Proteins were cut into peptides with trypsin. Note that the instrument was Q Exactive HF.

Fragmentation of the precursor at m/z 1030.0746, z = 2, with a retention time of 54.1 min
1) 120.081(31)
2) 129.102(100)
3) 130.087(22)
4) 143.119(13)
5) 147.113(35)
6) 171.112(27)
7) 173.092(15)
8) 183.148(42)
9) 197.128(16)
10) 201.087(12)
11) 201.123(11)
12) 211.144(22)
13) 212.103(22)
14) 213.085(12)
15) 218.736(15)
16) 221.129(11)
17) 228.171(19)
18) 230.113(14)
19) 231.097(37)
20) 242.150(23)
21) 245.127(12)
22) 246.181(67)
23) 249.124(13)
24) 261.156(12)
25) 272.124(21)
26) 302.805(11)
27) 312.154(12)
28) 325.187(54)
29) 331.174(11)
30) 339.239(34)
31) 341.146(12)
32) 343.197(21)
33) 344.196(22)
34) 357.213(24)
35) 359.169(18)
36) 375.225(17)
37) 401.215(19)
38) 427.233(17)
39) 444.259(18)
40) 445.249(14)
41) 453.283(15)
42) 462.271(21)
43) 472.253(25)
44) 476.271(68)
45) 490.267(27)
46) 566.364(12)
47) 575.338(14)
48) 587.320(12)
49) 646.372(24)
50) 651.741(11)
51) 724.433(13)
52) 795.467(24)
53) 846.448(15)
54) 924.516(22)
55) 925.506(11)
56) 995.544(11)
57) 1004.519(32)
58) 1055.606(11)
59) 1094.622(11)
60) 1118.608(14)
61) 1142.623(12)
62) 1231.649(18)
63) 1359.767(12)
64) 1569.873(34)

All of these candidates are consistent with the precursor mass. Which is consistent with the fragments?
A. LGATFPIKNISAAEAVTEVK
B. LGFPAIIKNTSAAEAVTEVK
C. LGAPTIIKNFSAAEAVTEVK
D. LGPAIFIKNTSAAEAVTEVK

Answer: A, LGATFPIKNISAAEAVTEVK. Count the b and y ions that match: 17 for A, 10 for B, 11 for C and 10 for D.

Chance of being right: 0.99
Assignments: 120.081 -> imm(F), 129.102 -> y1-H2O, 130.087 -> y1-NH3, 143.119 -> a2, 147.113 -> y1, 171.112 -> b2, 173.092 -> int. AT, 183.148 -> int. PI-CO, 201.087 -> int. AE, 201.123 -> int. IS, 211.144 -> int. PI, 212.103 -> int. GAT-H2O, 213.085 -> int. TE-H2O, 221.129 -> int. TF-CO, 228.171 -> y2-H2O, 230.113 -> int. GAT, 231.097 -> int. TE, 242.150 -> b3, 245.127 -> int. FP, 246.181 -> y2, 249.124 -> int. TF, 272.124 -> int. AAE, 325.187 -> b4-H2O, 339.239 -> int. PIK, 343.197 -> b4, 357.213 -> y3-H2O, 375.225 -> y3, 453.283 -> int. PIKN, 462.271 -> a5, 472.253 -> b5-H2O, 476.271 -> y4, 490.267 -> b5, 566.364 -> int. PIKNI, 575.338 -> y5, 587.320 -> b6, 646.372 -> y6, 846.448 -> y8, 924.516 -> b9-H2O, 925.506 -> b9-NH3, 1004.519 -> y10, 1055.606 -> b10, 1231.649 -> y12, 1359.767 -> y13, 1569.873 -> y15